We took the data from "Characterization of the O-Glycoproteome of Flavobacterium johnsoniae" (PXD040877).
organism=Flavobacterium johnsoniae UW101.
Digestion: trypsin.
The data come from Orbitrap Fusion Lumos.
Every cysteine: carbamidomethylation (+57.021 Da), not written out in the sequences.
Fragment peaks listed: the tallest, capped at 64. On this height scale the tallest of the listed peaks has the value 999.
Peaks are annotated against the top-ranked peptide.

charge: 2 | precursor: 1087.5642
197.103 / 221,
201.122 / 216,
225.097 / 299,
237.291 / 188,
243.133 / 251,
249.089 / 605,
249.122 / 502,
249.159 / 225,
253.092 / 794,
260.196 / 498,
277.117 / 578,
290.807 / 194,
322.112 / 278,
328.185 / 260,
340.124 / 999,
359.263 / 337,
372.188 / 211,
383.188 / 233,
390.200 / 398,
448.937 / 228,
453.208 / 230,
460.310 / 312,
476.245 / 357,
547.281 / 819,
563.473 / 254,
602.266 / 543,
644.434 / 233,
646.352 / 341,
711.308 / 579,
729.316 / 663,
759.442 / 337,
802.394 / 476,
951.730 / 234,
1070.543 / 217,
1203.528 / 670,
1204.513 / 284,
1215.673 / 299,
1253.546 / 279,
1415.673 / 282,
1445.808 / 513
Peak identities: {"197.103": "SH-28 internal", "201.122": "IS internal", "225.097": "SH internal", "243.133": "EL internal", "249.122": "a2", "253.092": "HD internal", "260.196": "y2", "277.117": "b2", "322.112": "SHD-18 internal", "328.185": "LVD internal", "340.124": "SHD internal", "359.263": "y3", "372.188": "b3-18", "390.200": "b3", "453.208": "ISHD internal", "460.310": "y4", "602.266": "b10^2+", "644.434": "y6", "711.308": "b6-18", "729.316": "b6", "1203.528": "b10", "1415.673": "b12", "1445.808": "y13"}
Top candidate: EFISHDPTFELVDLATVLK [0.99]
Formula: C101H156N22O31
Explained intensity: 64%
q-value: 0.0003
Source protein: TraB/GumN family protein (Fjoh_2163, A5FHX9)
Position in protein: 247-265
Measured neutral mass: 2173.114 Da
Order taken from the database: E1-F2, S4-D6, P7-E10, L11-V12, L14-A15, L18-K19